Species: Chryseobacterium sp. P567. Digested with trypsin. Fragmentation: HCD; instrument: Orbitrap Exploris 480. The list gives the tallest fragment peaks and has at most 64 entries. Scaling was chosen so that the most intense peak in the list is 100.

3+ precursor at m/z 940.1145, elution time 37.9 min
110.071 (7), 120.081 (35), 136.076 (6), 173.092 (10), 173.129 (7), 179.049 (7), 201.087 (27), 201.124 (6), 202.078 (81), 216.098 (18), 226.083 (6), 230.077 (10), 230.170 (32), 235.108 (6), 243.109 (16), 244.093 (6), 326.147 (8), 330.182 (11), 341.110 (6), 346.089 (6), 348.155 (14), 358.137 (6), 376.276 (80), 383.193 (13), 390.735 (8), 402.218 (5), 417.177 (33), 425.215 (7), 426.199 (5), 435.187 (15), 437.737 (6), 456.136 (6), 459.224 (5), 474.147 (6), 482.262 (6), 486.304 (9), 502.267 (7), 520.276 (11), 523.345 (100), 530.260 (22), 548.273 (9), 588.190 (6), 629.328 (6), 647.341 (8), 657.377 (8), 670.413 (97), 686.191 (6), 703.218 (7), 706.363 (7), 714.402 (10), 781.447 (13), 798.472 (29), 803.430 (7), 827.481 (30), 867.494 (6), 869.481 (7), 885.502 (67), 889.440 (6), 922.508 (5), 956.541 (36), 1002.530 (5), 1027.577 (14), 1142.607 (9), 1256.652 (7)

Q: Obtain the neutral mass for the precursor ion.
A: Subtract 1.00728 from the m/z and multiply the result by 3: 2817.322 Da.

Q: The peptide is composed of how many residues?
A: 23 residues in total.

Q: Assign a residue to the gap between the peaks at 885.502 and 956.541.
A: The spacing comes out at 71.039. That corresponds to alanine (A), residue mass 71.037.

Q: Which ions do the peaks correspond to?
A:
m/z 120.08: imm F
m/z 173.09: a2
m/z 173.13: SI-CO internal
m/z 201.09: b2
m/z 201.12: SI internal
m/z 216.10: SQ internal
m/z 230.08: ND internal
m/z 230.17: whole tag
m/z 235.11: FS internal
m/z 243.11: NQ internal
m/z 244.09: DQ internal
m/z 346.09: DDD internal
m/z 348.16: b3
m/z 358.14: DQN internal
m/z 376.28: y1
m/z 417.18: b4-H2O
m/z 435.19: b4
m/z 474.15: DDDQ internal
m/z 520.28: a5
m/z 523.35: y2
m/z 530.26: b5-H2O
m/z 548.27: b5
m/z 629.33: b6-H2O
m/z 647.34: b6
m/z 670.41: y3
m/z 781.45: y4-NH3
m/z 798.47: y4
m/z 867.49: y5-H2O
m/z 885.50: y5
m/z 889.44: b8
m/z 956.54: y6
m/z 1027.58: y7
m/z 1142.61: y8
m/z 1256.65: y9

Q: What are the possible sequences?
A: AEFSIVNQTVDDDQNDAASQFFK[TMT6plex]
How sure: secure
Also possible: nothing close